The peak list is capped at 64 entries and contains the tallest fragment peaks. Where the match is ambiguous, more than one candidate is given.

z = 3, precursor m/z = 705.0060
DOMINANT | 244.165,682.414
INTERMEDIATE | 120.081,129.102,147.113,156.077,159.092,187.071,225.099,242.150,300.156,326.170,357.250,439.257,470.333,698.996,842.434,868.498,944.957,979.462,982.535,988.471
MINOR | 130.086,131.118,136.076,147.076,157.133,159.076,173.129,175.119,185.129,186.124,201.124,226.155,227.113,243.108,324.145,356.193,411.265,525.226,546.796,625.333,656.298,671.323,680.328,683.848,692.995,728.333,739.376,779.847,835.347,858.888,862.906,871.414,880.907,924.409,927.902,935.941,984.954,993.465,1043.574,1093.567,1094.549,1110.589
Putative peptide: HSFGPLDYESLQQELALK with a calcium ion in place of two protons (+37.947 Da) (unlocalised)
Match probability: 0.40
Runners-up: none of these [0.60]
Marked peaks: 147.113 -> y1 +K | 680.328 -> y11²⁺ | 871.414 -> y15²⁺ | 944.957 -> y16²⁺ +F | 988.471 -> y17²⁺ +S | 225.099 -> b2 +HS | 835.347 -> b14²⁺ | 129.102 -> y1-H2O | 130.086 -> y1-NH3 | 671.323 -> y11-H2O²⁺ | 862.906 -> y15-NH3²⁺ | 935.941 -> y16-H2O²⁺ | 979.462 -> y17-H2O²⁺ | 698.996 -> prec-H2O³⁺ | 326.170 -> int PLD | 120.081 -> imm(F) | 136.076 -> imm(Y)

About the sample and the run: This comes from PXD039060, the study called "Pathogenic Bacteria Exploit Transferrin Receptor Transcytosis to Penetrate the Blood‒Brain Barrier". The sample was prepared from Homo sapiens. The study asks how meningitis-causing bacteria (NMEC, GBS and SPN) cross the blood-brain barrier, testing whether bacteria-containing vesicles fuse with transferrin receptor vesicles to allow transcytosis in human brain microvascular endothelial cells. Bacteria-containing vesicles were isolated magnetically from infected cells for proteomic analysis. The sample: strain: HBMEC (human brain microvascular endothelial cells). Digestion of the proteins employed trypsin. Precursors were fragmented using HCD; instrument: Q Exactive HF.